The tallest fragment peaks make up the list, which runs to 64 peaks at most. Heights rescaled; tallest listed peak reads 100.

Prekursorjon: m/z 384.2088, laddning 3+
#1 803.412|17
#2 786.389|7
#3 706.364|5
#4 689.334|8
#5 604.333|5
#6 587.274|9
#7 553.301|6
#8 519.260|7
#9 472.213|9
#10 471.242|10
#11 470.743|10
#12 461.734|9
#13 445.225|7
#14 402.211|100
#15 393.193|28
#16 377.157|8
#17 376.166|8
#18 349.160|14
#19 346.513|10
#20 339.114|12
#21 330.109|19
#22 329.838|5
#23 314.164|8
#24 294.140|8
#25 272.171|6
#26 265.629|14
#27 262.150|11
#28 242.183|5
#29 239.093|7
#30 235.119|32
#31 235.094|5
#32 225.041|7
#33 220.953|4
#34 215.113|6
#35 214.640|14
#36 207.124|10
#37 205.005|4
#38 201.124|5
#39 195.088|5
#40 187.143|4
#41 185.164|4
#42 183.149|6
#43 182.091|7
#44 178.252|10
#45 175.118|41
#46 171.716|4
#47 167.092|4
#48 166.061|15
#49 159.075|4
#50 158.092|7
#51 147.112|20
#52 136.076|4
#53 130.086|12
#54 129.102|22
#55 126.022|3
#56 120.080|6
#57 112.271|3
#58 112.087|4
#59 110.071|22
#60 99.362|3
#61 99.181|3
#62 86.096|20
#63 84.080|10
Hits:
* LPHPYDRPR (0.99)
Elemental formula: C52H79N17O13
Theoretical neutral mass: 1149.6043 Da
Precursor error: +0.2 ppm
Matched intensity: 51%
Observed mass: 1149.605 Da
Residues whose order the peaks leave open: Y5-D6
Fragment matches:
| m/z | ion |
|---|---|
| 86.10 | imm. L/I |
| 110.07 | imm. H |
| 112.09 | imm. R-NH3 |
| 136.08 | imm. Y |
| 158.09 | y1-NH3 |
| 175.12 | y1 |
| 183.15 | a2 |
| 207.12 | int. PH-CO |
| 214.64 | y3²⁺ |
| 235.12 | int. PH |
| 272.17 | y2 |
| 314.16 | y7³⁺ |
| 346.51 | y8³⁺ |
| 402.21 | y6²⁺ |
| 461.73 | y7-H2O²⁺ |
| 470.74 | y7²⁺ |
| 471.24 | y7²⁺ 13C |
| 519.26 | y8²⁺ |
| 689.33 | y5-NH3 |
| 706.36 | y5 |
| 786.39 | y6-NH3 |
| 803.41 | y6 |

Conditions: Digested with trypsin. Precursor fragmentation: HCD.